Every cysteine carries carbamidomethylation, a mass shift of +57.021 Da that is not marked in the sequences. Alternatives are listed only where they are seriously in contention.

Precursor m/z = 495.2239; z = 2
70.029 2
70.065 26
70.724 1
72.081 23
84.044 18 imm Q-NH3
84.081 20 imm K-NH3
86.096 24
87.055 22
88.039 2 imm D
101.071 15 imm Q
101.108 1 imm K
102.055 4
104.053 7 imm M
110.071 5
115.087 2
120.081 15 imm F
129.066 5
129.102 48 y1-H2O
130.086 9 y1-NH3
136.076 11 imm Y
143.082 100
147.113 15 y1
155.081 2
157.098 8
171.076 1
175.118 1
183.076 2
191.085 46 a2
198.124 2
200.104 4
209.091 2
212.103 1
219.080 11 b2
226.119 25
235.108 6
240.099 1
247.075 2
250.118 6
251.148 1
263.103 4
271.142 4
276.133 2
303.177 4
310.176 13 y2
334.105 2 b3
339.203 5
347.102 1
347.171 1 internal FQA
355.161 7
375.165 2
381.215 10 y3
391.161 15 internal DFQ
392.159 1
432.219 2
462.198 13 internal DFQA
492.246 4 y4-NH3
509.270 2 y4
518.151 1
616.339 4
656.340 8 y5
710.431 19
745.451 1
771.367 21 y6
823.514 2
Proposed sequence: SMDFQAYK
Conf.: high
PTMs: none | Bond coverage: 6 of 7 | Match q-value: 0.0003 | Protein: GlutamylGlutaminyl-tRNA synthetase (gltX2, O25360) | Residues: 376-383 | Measured neutral mass: 988.433 Da

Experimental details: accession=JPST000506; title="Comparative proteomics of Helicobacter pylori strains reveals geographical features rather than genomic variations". Recorded for this sample: organism: Helicobacter pylori. Protease used: trypsin.